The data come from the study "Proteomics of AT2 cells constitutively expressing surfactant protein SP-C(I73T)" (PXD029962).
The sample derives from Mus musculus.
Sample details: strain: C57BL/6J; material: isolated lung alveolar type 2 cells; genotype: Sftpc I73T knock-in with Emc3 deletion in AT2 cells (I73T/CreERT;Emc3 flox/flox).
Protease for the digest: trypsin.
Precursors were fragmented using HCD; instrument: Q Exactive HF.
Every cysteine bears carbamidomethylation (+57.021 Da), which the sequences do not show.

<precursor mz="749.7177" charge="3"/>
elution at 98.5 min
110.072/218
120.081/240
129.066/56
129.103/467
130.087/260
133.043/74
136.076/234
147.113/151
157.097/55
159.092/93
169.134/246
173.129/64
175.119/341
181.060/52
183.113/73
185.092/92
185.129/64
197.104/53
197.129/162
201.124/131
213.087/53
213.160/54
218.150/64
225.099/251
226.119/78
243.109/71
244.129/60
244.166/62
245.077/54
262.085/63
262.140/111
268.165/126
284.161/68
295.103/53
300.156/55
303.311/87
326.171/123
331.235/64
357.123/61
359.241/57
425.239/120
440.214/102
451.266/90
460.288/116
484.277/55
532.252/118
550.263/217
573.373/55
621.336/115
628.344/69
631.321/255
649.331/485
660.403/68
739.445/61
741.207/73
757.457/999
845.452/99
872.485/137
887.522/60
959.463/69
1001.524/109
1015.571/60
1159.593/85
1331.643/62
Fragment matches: imm(H) (110.072); AG internal (129.066); SP-CO internal (157.097); VP-CO internal (169.134); SL-CO internal (173.129); y1 (175.119); SL-H2O internal (183.113); SP internal (185.092); AL internal (185.129); a2 (197.104); VP internal (197.129); SL internal (201.124); DP internal (213.087); b2 (225.099); ED internal (245.077); PVA internal (268.165); PLD internal (326.171); y3 (359.241); PLDV internal (425.239); PVAGD internal (440.214); y4 (460.288); b5-H2O (532.252); b5 (550.263); y5 (573.373); a6 (621.336); b6-H2O (631.321); b6 (649.331); y6 (660.403); y7-H2O (739.445); y7 (757.457); b8 (845.452); y8 (872.485); y9 (1001.524); y11 (1159.593); y13 (1331.643)
Putative peptide: HSPLDVPVAGDGTEDPSLTALR
Confidence: 0.99
Calculated monoisotopic mass: 2246.1179 Da; Explained intensity: 64%; Cleavages seen: 14 of 21; Protein: Palmdelphin (Palmd, Q9JHU2); Protein positions: 519-540; Species: Mus musculus; Precursor neutral mass: 2246.131 Da